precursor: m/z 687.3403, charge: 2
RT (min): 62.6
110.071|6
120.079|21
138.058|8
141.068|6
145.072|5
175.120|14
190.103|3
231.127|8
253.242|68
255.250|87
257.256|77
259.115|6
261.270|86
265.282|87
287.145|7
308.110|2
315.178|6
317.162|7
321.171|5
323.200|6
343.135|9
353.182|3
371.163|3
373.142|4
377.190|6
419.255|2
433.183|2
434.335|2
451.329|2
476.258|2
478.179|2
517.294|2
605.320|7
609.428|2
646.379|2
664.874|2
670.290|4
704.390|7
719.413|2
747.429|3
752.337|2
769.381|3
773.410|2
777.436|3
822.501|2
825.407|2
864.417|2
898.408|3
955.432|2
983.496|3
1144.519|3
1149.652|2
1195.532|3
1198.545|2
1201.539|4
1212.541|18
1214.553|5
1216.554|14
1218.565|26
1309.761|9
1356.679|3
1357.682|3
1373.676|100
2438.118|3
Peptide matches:
1. [TMTpro]-NGEVC[Carbamidomethyl]FSTR, probability 90%
Mods: a TMTpro tag on the N-terminus and carbamidomethylation on C5; Chemical formula: C51[13C]7H93N15[15N]2O19S; Theoretical neutral mass: 1372.6730 Da; Intensity explained: 21%; Cleavages seen: 6 of 8; Source protein: Protein phosphatase 1B (Ppm1b, G3GV48); Residues: 159-167; Observed mass: 1372.666 Da
Explained peaks:
* 120.079 = imm(F)
* 175.120 = y1
* 419.255 = b1
* 605.320 = b3
* 670.290 = y5
* 704.390 = b4
* 752.337 = y6-NH3
* 769.381 = y6
* 864.417 = b5
* 898.408 = y7
* 955.432 = y8
* 1373.676 = p

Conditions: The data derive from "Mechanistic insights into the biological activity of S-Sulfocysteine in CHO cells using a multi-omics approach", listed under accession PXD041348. The analysed material came from Cricetulus griseus. The sample: run type: fraction series; strain: CHO-K1 GS; material: cells; extract: tryptic peptides, high pH reversed-phase fraction; fraction: fraction 2. The sample was digested using trypsin. MS/MS acquired on timsTOF Pro.